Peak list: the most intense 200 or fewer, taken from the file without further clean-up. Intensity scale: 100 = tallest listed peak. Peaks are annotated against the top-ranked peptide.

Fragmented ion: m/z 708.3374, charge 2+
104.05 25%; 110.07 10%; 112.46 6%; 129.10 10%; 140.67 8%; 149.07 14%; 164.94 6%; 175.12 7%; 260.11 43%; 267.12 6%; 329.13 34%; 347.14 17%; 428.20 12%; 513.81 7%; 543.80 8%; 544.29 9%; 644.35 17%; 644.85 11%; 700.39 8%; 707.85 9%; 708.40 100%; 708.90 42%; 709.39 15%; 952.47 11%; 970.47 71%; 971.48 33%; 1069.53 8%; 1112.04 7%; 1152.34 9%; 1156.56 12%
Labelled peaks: [(970.47, "y8"), (1069.53, "y9"), (1156.56, "y10"), (260.11, "b2"), (347.14, "b3"), (129.10, "y1-H2O"), (329.13, "b3-H2O"), (428.20, "b4-H2O"), (104.05, "M immonium"), (110.07, "H immonium"), (971.48, "y8 iso1")]
Call: MQSVPLSEEMHK
Reliability: fairly high
Lower-ranked matches: none close
Formula: C59H98N16O20S2
Mass error: +1.3 ppm
Backbone bonds with an ion: 3 of 11
Observed mass: 1414.660 Da
Residues whose order the peaks leave open: M1-Q2, P5-K12

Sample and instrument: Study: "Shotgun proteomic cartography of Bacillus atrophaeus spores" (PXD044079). The specimen is from Bacillus atrophaeus ATCC 9372. Conditions of this sample: strain: ATCC 9372; material: spores; extract: SDS-PAGE single band, trypsin digest. The digesting enzyme was trypsin. Spectra from Q Exactive HF.